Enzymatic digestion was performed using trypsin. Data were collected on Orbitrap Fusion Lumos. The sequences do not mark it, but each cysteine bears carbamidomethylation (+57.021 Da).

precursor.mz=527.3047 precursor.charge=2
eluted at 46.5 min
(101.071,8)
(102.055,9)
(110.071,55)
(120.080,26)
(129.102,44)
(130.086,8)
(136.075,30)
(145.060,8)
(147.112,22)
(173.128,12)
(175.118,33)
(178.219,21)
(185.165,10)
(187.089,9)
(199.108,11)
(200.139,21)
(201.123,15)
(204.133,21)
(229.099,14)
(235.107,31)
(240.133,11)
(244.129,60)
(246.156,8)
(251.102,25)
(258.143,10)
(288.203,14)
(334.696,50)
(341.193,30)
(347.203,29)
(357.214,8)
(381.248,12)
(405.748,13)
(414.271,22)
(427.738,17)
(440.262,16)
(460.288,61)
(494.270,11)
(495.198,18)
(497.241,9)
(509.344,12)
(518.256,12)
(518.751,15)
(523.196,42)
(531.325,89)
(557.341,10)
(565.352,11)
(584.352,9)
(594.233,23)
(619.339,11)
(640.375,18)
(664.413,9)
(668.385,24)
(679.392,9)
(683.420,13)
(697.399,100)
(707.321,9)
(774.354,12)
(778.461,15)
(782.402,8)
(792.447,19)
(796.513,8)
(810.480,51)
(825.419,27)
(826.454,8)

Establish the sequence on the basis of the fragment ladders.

Given a precursor m/z of 527.3047 and a charge of 2+, the neutral mass equals 1052.595 Da.

y ladder from the C-terminus, baseline water + proton = 19.018:
y1 147.112: +128.094 = K
y2 204.133: +57.021 = G
y3 341.193: +137.060 = H
y4 440.262: +99.069 = V
y6 640.375: +200.113 = a gap (could be L/I + S, or T + V, in either order)
y7 697.399: +57.024 = G
y8 810.480: +113.081 = L/I
Gap from the last y ion to MH+: 243.12 = a gap (could be D + K, or R + S, in either order)

Beginning at a proton (1.007), read the b ions from the N-terminus:
b2 145.060: +144.053 = a gap (could be G + S, in either order)
b3 244.129: +99.069 = V
b4 357.214: +113.085 = L/I

Together the steps give <gap 144.053>VLG<gap 200.113>VHGK, with each open stretch written as its mass. Any L could be I.

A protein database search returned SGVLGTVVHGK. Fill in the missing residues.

SG weighs 144.053, for the gap of 144.053.
TV weighs 200.116, for the gap of 200.113.
Whole peptide: calculated 1052.598 Da, measured 1052.595.

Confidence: 99%
Annotated peaks:
ion	m/z
y1+ +K	147.11
y2+ +G	204.13
y3+ +H	341.19
y4+ +V	440.26
y6+ +TV	640.38
y7+ +G	697.40
y8+ +L	810.48
y8++	405.75
b2+ +SG	145.06
b3+ +V	244.13
b4+ +L	357.21
y1-H2O+	129.10
y1-NH3+	130.09
y7-H2O+	679.39
int. GTV-H2O	240.13
int. GTV	258.14
Imm-H	110.07